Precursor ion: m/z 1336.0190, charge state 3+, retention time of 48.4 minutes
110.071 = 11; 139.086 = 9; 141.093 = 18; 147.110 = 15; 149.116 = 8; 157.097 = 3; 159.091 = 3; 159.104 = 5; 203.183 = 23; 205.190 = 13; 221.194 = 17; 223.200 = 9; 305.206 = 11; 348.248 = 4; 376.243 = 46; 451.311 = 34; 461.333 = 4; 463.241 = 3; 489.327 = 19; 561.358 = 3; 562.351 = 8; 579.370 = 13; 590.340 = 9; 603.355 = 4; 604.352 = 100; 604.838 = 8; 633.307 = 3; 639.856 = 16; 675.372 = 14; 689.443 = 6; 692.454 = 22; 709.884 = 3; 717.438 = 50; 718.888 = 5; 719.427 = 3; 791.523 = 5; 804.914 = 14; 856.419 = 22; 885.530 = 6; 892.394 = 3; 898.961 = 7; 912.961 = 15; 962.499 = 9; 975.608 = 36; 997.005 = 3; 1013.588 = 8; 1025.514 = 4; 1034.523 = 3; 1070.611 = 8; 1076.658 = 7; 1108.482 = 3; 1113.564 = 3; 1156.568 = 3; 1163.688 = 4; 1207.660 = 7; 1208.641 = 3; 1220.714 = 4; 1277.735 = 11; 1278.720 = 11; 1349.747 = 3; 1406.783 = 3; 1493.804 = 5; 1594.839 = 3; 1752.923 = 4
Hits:
1. [iTRAQ8plex]-AIDIPAQGHAASGDCIVSGWGTTSEGGSTPSVLQK[iTRAQ8plex] | high, 99%
Precursor error: -0.3 ppm
Intensity explained: 75%
Neutral mass: 4005.035 Da
Residues the ladder does not order: P5-A6, S18-G19, G21-T22, T23-S24, P30-S31
What each peak is:
451.311 y1
579.370 y2
692.454 y3
791.523 y4
975.608 y6
1076.658 y7
1163.688 y8
1220.714 y9
1277.735 y10
1406.783 y11
1594.839 y13
1752.923 y15
376.243 b1
489.327 b2
604.352 b3
717.438 b4
885.530 b6
1013.588 b7
1070.611 b8
1207.660 b9
1278.720 b10
639.856 b10++
1349.747 b11
675.372 b11++
718.888 b12++
1493.804 b13
804.914 b14++
856.419 b15++
912.961 b16++
962.499 b17++
1034.523 b19++
562.351 y2-NH3
709.884 b12-H2O++
997.005 b18-H2O++
1025.514 b19-H2O++
348.248 a1
461.333 a2
689.443 a4
110.071 imm(H)
159.091 imm(W)

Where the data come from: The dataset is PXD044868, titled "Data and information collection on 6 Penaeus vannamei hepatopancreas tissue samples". Sample origin: Penaeus vannamei. The sample: material: hepatopancreas; treatment: white spot syndrome virus infection; time: 12 h post infection. Cleaved with trypsin. Which instrument? Q Exactive HF.